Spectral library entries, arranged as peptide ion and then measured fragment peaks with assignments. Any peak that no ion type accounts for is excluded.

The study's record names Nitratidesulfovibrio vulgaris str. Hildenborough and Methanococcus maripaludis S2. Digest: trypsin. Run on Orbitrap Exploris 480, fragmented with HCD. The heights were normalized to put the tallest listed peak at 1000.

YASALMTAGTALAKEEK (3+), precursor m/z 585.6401
    104.053:95 "imm M"
    129.103:429 "y1-H2O"
    130.087:136 "y1-NH3"
    136.076:1000 "imm Y"
    147.113:210 "y1"
    159.077:96 "int AS"
    207.113:591 "a2"
    235.108:315 "b2"
    272.161:218 "int SAL"
    276.157:57 "y2"
    304.130:59 "b3-H2O"
    322.141:78 "b3"
    343.199:67 "int ASAL"
    375.167:57 "b4-H2O"
    509.278:115 "y10(2+)"
    533.297:115 "y4"
    559.806:137 "y11(2+)"
    604.329:120 "y5"
    616.325:56 "y12-H2O(2+)"
    625.328:307 "y12(2+)"
    681.870:136 "y13(2+)"
    760.906:222 "y15(2+)"
    788.455:117 "y7"
    796.419:116 "y16(2+)"
    889.501:92 "y8"
    946.524:368 "y9"
    1017.558:297 "y10"
    1118.606:346 "y11"
    1249.654:150 "y12"
How sure: firm

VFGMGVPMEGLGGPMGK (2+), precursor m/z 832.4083
    104.053:17 "imm M"
    120.081:45 "imm F"
    129.103:34 "y1-H2O"
    189.070:11 "int GM"
    204.134:16 "y2"
    219.150:78 "a2"
    246.090:34 "int GMG"
    247.144:39 "b2"
    288.139:13 "int MGV"
    304.166:130 "b3"
    317.164:49 "y3-H2O"
    345.160:62 "int GMGV"
    358.143:15 "int PME"
    393.160:31 "int FGMG"
    432.228:39 "y4"
    464.234:112 "a5"
    474.214:11 "b5-H2O"
    489.253:66 "y5"
    492.229:115 "b5"
    528.252:11 "y11-H2O(2+)"
    537.261:71 "y11(2+)"
    546.274:152 "y6"
    563.303:92 "a6"
    573.287:25 "b6-H2O"
    591.299:52 "b6"
    659.355:27 "y7"
    716.378:74 "y8"
    845.421:41 "y9"
    976.465:34 "y10"
    1055.502:34 "y11-H2O"
    1073.514:1000 "y11"
    1172.587:32 "y12"
    1229.602:106 "y13"
    1360.639:14 "y14"
    1417.675:57 "y15"
How sure: firm

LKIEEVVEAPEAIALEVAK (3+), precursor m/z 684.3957
    102.055:180 "imm E"
    129.103:386 "y1-H2O"
    147.113:163 "y1"
    157.134:79 "int AI-CO"
    185.130:64 "int AI"
    199.108:190 "int PE-CO"
    201.088:70 "int EA"
    201.124:67 "y2-NH3"
    218.150:94 "y2"
    227.103:371 "int PE"
    229.119:118 "int EV"
    242.188:66 "b2"
    298.141:287 "int EAP"
    300.156:64 "int VEA"
    314.172:59 "int EAI"
    317.217:110 "y3"
    372.179:74 "int IEE"
    411.225:90 "int PEAI"
    413.240:65 "int ALEV"
    446.260:145 "y4"
    470.774:62 "b8(2+)"
    482.262:71 "int PEAIA"
    511.800:103 "y10-H2O(2+)"
    520.804:1000 "y10(2+)"
    556.321:71 "y11(2+)"
    559.347:222 "y5"
    613.360:103 "b5"
    630.384:653 "y6"
    712.425:420 "b6"
    743.470:419 "y7"
    811.497:298 "b7"
    814.508:620 "y8"
    940.541:330 "b8"
    943.552:319 "y9"
    1011.573:477 "b9"
    1040.603:667 "y10"
    1111.636:92 "y11"
    1308.710:71 "b12"
How sure: firm

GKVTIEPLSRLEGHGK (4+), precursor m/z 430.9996
    102.055:302 "imm E"
    110.072:62 "imm H"
    129.102:404 "y1-H2O"
    130.087:56 "y1-NH3"
    147.113:129 "y1"
    186.123:113 "b2"
    204.135:136 "y2"
    267.183:47 "b3-H2O"
    365.211:252 "y10(3+)"
    386.242:168 "b4"
    442.241:187 "y8(2+)"
    471.330:58 "a5"
    481.317:67 "b5-H2O"
    498.784:192 "y9(2+)"
    499.332:177 "b5"
    538.305:167 "y10-H2O(2+)"
    547.310:1000 "y10(2+)"
    602.826:145 "y11-H2O(2+)"
    611.830:63 "y11(2+)"
    628.363:70 "b6"
    640.332:74 "y6"
    696.403:51 "int PLSRLE"
How sure: firm

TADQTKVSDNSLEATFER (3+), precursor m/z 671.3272
    101.071:52 "imm Q"
    102.055:42 "imm E"
    120.081:124 "imm F"
    145.098:376 "a2"
    173.093:279 "b2"
    173.129:76 "int SL-CO"
    175.120:137 "y1"
    201.125:46 "int SL"
    215.140:39 "int LE-CO"
    230.115:50 "int QT"
    243.135:41 "int LE"
    244.094:55 "int DQ"
    288.121:74 "b3"
    304.164:46 "y2"
    416.181:68 "b4"
    451.232:125 "y3"
    517.228:53 "b5"
    530.749:37 "b10(2+)"
    552.280:282 "y4"
    565.263:126 "b11-H2O(2+)"
    574.268:113 "b11(2+)"
    623.318:632 "y5"
    645.320:43 "b6"
    734.348:120 "y6-H2O"
    744.392:83 "b7"
    752.361:1000 "y6"
    798.904:52 "y14(2+)"
    854.423:41 "y15-NH3(2+)"
    865.446:236 "y7"
    911.447:41 "y16-H2O(2+)"
    911.936:54 "y16-NH3(2+)"
    920.445:131 "y16(2+)"
    946.453:75 "b9"
    952.477:93 "y8"
    1060.499:58 "b10"
    1066.522:48 "y9"
    1129.515:104 "b11-H2O"
    1147.529:124 "b11"
    1268.585:106 "y11"
    1367.650:63 "y12"
How sure: firm

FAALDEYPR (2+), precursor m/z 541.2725
    102.055:32 "imm E"
    115.087:22 "int AA-CO"
    120.081:803 "imm F"
    136.076:51 "imm Y"
    143.082:23 "int AA"
    157.134:127 "int AL-CO"
    175.120:76 "y1"
    185.129:47 "int AL"
    191.119:521 "a2"
    219.114:592 "b2"
    255.146:106 "y2-NH3"
    272.173:81 "y2"
    290.151:264 "b3"
    300.157:30 "int ALD"
    418.212:19 "y3-NH3"
    429.199:17 "int ALDE"
    435.238:139 "y3"
    546.271:35 "y4-H2O"
    564.280:370 "y4"
    679.307:689 "y5"
    792.392:442 "y6"
    863.430:1000 "y7"
    934.467:309 "y8"
How sure: firm